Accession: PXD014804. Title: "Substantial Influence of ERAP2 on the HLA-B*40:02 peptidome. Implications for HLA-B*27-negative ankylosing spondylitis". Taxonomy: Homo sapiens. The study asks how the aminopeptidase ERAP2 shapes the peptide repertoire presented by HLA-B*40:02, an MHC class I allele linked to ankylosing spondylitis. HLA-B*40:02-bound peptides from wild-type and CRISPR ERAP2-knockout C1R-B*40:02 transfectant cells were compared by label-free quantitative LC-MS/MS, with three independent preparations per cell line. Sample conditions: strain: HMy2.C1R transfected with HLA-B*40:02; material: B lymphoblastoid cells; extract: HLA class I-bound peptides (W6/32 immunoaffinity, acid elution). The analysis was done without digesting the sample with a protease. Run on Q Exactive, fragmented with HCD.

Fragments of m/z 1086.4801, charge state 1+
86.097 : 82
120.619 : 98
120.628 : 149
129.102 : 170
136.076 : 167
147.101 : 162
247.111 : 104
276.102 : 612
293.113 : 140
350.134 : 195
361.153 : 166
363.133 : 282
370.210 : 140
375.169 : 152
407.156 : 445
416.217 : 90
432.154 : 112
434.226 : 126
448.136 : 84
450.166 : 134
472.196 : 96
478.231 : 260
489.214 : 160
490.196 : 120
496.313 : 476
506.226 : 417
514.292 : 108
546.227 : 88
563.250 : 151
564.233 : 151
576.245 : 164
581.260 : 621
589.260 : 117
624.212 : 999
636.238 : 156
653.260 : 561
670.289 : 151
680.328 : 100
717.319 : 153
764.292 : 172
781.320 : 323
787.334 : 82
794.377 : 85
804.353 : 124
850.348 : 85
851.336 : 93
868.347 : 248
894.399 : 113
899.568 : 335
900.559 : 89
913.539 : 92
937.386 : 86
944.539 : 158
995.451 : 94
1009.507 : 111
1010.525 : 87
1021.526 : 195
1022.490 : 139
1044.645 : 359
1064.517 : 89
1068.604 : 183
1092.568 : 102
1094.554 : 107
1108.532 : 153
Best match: YENVM(+15.99)QSSL
Est. probability: 0.99
Runners-up: none close
Mods: oxidation on M5 | Precursor error: +2.7 ppm | Intensity explained: 47% | Precursor neutral mass: 1085.473 Da
What each peak is: 434.226 (y4) | 581.260 (y5) | 680.328 (y6) | 794.377 (y7) | 293.113 (b2) | 407.156 (b3) | 506.226 (b4) | 653.260 (b5) | 781.320 (b6) | 868.347 (b7) | 416.217 (y4-H2O) | 563.250 (y5-H2O) | 564.233 (y5-NH3) | 589.260 (b5-CH4SO) | 636.238 (b5-NH3) | 717.319 (b6-CH4SO) | 764.292 (b6-NH3) | 804.353 (b7-CH4SO) | 850.348 (b7-H2O) | 478.231 (a4) | 361.153 (int(NVM(+15.99))) | 363.133 (int(M(+15.99)QS)) | 375.169 (int(VM(+15.99)Q)) | 450.166 (int(M(+15.99)QSS)) | 489.214 (int(NVM(+15.99)Q)) | 490.196 (int(ENVM(+15.99))) | 86.097 (L/I immonium) | 136.076 (Y immonium)